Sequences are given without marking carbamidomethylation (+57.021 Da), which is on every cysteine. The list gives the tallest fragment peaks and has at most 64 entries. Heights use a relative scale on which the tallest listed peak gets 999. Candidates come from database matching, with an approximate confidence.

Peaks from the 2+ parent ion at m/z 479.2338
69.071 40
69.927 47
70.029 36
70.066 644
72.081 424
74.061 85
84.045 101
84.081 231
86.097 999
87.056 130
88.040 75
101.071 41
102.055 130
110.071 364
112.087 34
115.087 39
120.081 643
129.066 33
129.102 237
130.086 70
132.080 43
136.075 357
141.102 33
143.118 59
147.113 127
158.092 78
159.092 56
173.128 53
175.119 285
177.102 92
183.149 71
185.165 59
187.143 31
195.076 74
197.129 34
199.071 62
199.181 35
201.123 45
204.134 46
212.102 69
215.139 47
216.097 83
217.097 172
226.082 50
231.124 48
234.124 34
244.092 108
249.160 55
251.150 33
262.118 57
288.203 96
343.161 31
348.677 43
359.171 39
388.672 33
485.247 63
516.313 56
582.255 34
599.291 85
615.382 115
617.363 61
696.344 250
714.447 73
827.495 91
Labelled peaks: 70.066 is immonium P, 87.056 is immonium N, 112.087 is immonium R-NH3, 120.081 is immonium F, 136.075 is immonium Y, 158.092 is y1-NH3, 175.119 is y1, 234.124 is a2, 262.118 is b2, 348.677 is y5^2+, 359.171 is b3, 485.247 is y3, 599.291 is y4, 696.344 is y5
Interpretation: FNPNFYR
Assignment confidence: firm
Modifications: none
Calculated monoisotopic mass: 956.4505 Da
Precursor mass error: +2.7 ppm
Matched intensity: 35%
Cleavages seen: 4 of 6
Species: Homo sapiens
Residues the ladder does not order: F1-N2, F5-Y6

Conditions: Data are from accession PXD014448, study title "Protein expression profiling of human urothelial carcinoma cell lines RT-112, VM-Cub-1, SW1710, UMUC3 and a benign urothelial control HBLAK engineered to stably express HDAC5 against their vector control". The specimen is from Homo sapiens. Experimental condition: strain: UM-UC-3; material: cultured cells; genotype: HDAC5 overexpression (lentiviral); health: urothelial carcinoma; medium: DMEM GlutaMAX with 10% fetal calf serum. The protease here was trypsin. For these measurements the instrument was Q Exactive and fragmentation was done by HCD.